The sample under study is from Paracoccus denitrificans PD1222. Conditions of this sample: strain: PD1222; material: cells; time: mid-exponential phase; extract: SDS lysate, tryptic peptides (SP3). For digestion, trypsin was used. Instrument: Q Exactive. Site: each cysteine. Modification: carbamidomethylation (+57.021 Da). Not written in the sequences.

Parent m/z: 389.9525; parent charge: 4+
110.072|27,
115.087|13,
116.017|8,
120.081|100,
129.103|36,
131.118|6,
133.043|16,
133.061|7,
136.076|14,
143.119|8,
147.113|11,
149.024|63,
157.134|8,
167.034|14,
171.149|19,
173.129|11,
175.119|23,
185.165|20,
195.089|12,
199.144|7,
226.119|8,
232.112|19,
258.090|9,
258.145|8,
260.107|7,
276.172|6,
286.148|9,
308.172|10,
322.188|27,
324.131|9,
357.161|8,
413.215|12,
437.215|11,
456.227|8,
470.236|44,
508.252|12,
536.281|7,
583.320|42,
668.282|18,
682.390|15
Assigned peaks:
147.113,y1
413.215,y3
470.236,y4
583.320,y5
682.390,y6
276.172,b2
129.103,y1-H2O
258.145,y2-H2O
308.172,IGH internal
324.131,GHE internal
357.161,PCV internal
437.215,IGHE internal
456.227,PCVV internal
110.072,Imm-H
120.081,Imm-F
133.043,Imm-C(cam)
Proposed peptides:
1) FKDQPCVVIGHEK 99%
Modified residues: only the fixed ones
Calculated monoisotopic mass: 1555.7817 Da
Precursor error: -0.5 ppm
Bond coverage: 6 of 12
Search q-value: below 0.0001
From protein: Acetyl-coenzyme A carboxylase carboxyl transferase subunit alpha (accA, A1B4I6)
Species: Paracoccus denitrificans
Measured neutral mass: 1555.781 Da